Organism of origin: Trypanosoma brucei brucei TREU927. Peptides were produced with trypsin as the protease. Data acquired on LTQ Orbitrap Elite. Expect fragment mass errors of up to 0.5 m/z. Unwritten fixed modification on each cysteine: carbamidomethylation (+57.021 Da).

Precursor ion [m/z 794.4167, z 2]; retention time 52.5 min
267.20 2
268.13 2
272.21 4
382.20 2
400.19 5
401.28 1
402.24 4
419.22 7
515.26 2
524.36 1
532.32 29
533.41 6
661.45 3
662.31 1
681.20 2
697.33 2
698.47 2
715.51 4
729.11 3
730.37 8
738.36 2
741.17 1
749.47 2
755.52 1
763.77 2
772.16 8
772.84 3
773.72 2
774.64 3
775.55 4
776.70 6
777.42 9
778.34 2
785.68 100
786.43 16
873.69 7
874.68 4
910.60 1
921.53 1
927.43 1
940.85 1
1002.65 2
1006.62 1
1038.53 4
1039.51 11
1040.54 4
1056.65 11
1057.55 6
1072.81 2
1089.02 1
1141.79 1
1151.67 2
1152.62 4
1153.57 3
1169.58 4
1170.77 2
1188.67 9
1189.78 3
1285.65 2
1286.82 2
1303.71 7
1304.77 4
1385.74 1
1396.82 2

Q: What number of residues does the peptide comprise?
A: A total of 12 residues.

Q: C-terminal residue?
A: R, arginine.

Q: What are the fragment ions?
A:
419.22  y3 +PFR
532.32  y4 +I
661.45  y5 +E
873.69  y7 +VI
1002.65  y8 +E
1188.67  y9 +W
1303.71  y10 +D
730.37  y11++ +R
400.19  b3 +QRD
1056.65  b8
1169.58  b9 +I
402.24  y3-NH3
1285.65  y10-H2O
267.20  b2-H2O
697.33  b5-H2O
1038.53  b8-H2O
1039.51  b8-NH3
1152.62  b9-NH3
785.68  precursor-H2O++
533.41  y4 M+1
662.31  y5 M+1
874.68  y7 M+1
1040.54  b8-NH3 M+1
1057.55  b8 M+1
1153.57  b9-NH3 M+1
1170.77  b9 M+1
1189.78  y9 M+1
1286.82  y10-H2O M+1
1304.77  y10 M+1

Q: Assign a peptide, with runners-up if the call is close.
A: QRDWEVIEIPFR
Estimated probability: 99%
Next best: none in contention

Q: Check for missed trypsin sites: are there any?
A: 1 left uncut: after R2.

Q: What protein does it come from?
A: Uncharacterized protein (Tb08.4A8.150, Q57UZ6), residues 101 to 112.